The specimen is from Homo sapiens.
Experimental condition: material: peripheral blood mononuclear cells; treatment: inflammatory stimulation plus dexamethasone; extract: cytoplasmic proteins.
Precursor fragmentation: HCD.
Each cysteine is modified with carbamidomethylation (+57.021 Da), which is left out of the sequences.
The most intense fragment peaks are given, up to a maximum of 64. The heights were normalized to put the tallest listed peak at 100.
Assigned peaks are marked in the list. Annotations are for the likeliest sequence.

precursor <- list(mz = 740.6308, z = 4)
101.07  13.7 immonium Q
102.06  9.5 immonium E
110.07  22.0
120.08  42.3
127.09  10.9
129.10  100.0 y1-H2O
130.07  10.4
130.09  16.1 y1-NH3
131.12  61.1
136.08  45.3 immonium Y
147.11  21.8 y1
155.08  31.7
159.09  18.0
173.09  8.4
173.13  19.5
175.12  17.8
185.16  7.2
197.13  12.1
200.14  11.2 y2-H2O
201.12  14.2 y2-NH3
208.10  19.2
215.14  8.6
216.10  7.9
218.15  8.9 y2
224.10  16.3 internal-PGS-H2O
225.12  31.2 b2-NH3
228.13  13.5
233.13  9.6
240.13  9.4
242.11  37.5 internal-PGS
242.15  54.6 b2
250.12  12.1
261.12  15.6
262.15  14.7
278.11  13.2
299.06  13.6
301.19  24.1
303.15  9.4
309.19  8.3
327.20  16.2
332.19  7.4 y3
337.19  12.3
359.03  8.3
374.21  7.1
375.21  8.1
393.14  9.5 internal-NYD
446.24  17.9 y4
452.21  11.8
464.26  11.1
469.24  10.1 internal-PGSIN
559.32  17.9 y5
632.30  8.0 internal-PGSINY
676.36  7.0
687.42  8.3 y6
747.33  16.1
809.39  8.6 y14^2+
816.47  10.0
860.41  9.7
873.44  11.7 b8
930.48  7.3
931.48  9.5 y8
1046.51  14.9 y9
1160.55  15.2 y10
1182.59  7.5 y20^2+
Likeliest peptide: IQPGSINYDLLKTENLNDDEKLNNAK - 99%
PTMs: none
Formula: C127H207N35O46
Theoretical neutral mass: 2958.4934 Da
Mass error: +0.2 ppm
Explained intensity: 48%
Backbone bonds with an ion: 13 of 25
Protein: Plastin-2 (LCP1, P13796)
Location: 559-584
Order taken from the database: I1-Q2, P3-I6, N7-Y8, D9-K12, T13-L16, D19-E20